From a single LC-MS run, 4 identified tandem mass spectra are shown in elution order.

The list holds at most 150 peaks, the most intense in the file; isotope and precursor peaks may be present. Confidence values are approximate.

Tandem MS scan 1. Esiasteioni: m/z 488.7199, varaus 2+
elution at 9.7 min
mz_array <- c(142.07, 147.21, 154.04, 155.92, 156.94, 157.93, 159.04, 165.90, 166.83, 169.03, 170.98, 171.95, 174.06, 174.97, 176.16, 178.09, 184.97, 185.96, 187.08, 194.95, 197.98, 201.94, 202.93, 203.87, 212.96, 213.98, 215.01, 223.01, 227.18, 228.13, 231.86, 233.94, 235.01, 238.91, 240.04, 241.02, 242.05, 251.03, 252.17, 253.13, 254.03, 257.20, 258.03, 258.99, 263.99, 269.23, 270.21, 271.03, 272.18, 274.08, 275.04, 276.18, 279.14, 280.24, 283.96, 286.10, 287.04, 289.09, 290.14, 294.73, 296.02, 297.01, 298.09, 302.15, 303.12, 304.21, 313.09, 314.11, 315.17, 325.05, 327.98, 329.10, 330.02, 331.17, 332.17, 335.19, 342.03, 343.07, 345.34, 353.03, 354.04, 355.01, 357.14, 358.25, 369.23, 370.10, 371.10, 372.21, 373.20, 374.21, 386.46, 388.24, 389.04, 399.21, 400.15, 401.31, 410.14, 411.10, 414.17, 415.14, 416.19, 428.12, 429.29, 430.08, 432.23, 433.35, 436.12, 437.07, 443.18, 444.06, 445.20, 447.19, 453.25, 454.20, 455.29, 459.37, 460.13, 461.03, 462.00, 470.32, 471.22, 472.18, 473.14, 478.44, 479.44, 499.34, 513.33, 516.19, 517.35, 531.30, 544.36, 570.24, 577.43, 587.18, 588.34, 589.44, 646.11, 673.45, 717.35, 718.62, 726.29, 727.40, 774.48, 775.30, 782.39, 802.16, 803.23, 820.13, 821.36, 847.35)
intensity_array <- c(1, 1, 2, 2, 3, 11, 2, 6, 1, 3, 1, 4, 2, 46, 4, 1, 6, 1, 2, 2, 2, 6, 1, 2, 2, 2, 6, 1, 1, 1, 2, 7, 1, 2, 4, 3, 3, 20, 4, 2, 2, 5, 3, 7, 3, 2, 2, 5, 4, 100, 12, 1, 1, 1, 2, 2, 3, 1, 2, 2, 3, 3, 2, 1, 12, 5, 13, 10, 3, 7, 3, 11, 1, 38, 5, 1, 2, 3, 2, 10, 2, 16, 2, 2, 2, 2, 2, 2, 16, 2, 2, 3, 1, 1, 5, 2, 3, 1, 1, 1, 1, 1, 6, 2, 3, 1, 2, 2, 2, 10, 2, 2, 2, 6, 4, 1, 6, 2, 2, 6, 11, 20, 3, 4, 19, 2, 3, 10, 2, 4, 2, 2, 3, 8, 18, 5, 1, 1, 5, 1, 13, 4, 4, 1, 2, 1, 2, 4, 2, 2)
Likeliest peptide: [-17.0265]-QTC[+57.0215]ASDRR [0.95]
Chemical formula: C36H61N15O15S; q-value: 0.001; Observed mass: 975.425 Da; Order not fixed by the main ion series: Q1-C3, S5-D6
Interpreted peaks: 174.97 is y1; 331.17 is y2; 479.44 is parent-H2O(2+); 373.20 is b3; 355.01 is b3-H2O; 313.09 is y2-H2O; 303.12 is y5(2+); 444.06 is b4; 516.19 is y4-NH3; 587.18 is y5-NH3; 184.97 is a2; 374.21 is b3+i; 517.35 is y4-NH3+i; 847.35 is y7-H2O; 445.20 is b4+i

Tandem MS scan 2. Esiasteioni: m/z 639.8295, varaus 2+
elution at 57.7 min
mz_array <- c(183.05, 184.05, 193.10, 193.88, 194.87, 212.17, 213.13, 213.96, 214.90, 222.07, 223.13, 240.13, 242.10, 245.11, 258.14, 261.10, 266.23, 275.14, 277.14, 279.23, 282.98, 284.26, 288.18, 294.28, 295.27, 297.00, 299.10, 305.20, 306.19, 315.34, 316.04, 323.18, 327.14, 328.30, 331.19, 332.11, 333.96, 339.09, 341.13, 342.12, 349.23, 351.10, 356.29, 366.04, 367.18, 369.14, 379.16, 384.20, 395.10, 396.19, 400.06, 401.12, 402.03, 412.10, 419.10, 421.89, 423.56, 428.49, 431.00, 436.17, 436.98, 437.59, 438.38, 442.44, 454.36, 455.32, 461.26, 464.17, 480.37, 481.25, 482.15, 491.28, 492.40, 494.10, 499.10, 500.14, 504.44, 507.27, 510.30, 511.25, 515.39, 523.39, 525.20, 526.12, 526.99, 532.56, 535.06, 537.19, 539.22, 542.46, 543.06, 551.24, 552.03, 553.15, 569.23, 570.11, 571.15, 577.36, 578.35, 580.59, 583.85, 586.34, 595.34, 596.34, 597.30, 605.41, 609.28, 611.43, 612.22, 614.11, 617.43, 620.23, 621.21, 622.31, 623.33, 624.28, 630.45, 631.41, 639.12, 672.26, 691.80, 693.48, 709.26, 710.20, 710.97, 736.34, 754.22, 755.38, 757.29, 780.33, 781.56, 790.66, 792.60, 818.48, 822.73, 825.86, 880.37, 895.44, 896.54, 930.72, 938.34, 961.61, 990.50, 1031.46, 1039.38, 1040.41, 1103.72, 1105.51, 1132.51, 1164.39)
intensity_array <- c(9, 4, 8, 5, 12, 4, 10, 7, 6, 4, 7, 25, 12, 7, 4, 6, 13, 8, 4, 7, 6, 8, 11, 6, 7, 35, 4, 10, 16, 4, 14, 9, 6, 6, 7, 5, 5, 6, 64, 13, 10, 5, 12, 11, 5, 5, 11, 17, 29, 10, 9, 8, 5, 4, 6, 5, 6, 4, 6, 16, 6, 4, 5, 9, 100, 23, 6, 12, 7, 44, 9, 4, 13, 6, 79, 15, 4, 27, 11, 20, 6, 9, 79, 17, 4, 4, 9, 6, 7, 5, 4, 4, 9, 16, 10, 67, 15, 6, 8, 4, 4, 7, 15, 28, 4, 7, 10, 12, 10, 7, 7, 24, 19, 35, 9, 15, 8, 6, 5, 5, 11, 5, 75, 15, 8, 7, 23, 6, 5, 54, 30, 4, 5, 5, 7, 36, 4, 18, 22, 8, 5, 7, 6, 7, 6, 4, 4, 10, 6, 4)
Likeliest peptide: [-17.0265]-QQGSDAALALGHK [0.99]
Chemical formula: C54H87N17O19; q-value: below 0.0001; Observed mass: 1277.644 Da; Order not fixed by the main ion series: Q1-Q2, A7-L8, G11-H12
Interpreted peaks: 454.36 is y4; 499.10 is b5; 525.20 is y5; 709.26 is y7; 570.11 is b6; 341.13 is y3; 780.33 is y8; 297.00 is b3; 507.27 is y5-H2O; 240.13 is b2; 754.22 is b8; 455.32 is y4+i; 895.44 is y9; 384.20 is b4; 526.12 is y5+i; 553.15 is b6-NH3; 436.17 is y4-H2O; 571.15 is b6+i; 500.14 is b5+i; 710.20 is y7+i; 366.04 is b4-H2O; 323.18 is y3-H2O; 552.03 is b6-H2O; 736.34 is b8-H2O; 436.98 is y4-H2O+i; 755.38 is b8+i; 1132.51 is b12; 938.34 is b10; 222.07 is b2-H2O

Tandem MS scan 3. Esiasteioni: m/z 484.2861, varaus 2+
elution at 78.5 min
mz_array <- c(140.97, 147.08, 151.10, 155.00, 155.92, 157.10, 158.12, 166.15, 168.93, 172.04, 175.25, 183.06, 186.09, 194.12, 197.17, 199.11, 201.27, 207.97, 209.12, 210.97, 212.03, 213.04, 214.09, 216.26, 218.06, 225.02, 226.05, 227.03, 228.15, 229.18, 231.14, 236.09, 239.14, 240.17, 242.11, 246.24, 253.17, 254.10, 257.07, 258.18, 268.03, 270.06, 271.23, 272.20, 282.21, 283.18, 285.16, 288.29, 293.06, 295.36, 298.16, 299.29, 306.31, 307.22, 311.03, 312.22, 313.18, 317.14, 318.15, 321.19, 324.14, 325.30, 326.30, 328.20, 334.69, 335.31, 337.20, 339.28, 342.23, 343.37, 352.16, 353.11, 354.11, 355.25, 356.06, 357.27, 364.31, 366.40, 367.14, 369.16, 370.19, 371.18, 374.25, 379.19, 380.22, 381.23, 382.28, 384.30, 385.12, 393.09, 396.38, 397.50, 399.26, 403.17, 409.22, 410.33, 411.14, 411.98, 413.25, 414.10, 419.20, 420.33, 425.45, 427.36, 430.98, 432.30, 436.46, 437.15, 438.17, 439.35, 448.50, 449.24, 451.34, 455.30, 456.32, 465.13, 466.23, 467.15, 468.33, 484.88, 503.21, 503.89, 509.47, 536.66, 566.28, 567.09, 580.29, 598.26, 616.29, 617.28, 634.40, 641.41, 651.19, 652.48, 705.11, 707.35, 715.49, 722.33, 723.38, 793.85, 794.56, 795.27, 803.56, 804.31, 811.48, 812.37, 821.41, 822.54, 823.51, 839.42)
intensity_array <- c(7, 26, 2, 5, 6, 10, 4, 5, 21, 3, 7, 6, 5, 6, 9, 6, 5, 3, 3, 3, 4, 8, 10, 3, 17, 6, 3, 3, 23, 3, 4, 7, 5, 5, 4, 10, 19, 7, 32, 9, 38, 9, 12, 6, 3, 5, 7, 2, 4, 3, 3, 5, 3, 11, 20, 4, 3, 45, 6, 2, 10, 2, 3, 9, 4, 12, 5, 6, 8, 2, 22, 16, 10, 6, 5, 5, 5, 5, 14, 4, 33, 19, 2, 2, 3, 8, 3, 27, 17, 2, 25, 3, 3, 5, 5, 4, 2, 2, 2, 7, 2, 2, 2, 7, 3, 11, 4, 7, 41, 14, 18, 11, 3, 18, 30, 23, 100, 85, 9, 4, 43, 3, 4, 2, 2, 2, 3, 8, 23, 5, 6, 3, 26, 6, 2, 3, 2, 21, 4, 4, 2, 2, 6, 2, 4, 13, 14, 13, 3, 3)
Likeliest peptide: RLPPEEVK [0.90]
Chemical formula: C43H74N12O13; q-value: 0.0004; Observed mass: 966.558 Da; Order not fixed by the main ion series: P4-E6
Interpreted peaks: 147.08 is y1; 228.15 is y2-H2O; 722.33 is b6; 253.17 is b2-NH3; 821.41 is b7; 367.14 is b3; 246.24 is y2; 270.06 is b2; 339.28 is a3; 811.48 is y7; 723.38 is b6+i

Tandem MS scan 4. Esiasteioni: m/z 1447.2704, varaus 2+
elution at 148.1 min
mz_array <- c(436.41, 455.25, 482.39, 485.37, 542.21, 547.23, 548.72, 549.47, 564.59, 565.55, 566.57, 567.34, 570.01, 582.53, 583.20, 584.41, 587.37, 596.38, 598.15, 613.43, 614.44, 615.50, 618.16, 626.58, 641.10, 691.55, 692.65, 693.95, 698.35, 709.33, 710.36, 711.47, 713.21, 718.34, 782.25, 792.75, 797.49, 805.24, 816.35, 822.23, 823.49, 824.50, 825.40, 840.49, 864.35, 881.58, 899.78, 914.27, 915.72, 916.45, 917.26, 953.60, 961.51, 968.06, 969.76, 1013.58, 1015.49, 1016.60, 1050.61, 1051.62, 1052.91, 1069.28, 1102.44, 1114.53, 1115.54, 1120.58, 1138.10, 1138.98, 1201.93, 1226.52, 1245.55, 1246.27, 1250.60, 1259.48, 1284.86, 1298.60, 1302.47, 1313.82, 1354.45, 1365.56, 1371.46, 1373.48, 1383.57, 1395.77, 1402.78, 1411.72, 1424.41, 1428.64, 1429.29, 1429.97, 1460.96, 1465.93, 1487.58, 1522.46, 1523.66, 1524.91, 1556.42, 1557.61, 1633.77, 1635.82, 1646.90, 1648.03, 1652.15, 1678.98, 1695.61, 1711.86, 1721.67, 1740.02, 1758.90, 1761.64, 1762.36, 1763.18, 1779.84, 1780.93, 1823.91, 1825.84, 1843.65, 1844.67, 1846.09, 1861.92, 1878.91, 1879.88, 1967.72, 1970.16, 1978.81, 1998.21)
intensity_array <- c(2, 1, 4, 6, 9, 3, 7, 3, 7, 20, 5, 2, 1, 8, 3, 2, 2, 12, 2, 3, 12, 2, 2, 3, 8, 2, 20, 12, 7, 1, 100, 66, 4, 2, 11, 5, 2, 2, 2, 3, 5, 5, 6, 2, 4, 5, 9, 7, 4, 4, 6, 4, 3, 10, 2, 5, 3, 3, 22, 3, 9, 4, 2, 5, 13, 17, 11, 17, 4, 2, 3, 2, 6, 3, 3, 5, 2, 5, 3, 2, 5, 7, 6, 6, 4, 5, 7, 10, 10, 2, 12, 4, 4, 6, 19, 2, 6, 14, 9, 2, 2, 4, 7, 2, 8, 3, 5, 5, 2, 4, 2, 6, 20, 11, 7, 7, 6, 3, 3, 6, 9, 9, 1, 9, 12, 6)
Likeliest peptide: SMAAQAVEQVVEQGQSLSNILPPLQQK [0.90]
Chemical formula: C124H209N35O42S; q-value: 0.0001; Observed mass: 2892.526 Da; Order not fixed by the main ion series: S1-Q9, E12-G14, Q15-S16, L17-S18, N19-I20, P23-K27
Interpreted peaks: 710.36 is y6; 1050.61 is y9; 1779.84 is y16; 1120.58 is y10-NH3; 596.38 is y5-NH3; 1780.93 is y16+i; 1428.64 is b14; 1878.91 is y17; 1633.77 is y15-NH3; 542.21 is b6-H2O; 1879.88 is y17+i; 1825.84 is b18-H2O; 1250.60 is y11; 1861.92 is y17-NH3; 1114.53 is b11; 823.49 is y7; 1465.93 is y13; 916.45 is b9; 1015.49 is b10; 613.43 is y5; 1051.62 is y9+i; 1226.52 is b12-NH3

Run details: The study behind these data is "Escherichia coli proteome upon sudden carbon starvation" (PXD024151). The sample material stems from Escherichia coli. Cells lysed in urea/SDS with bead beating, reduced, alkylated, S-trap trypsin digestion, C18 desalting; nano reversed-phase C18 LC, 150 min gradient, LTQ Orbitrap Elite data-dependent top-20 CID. Sample details: material: cells. Digested with trypsin. Mass spectrometer LTQ Orbitrap Elite, fragmentation CID. MS2 resolution: low (0.5 m/z tolerance).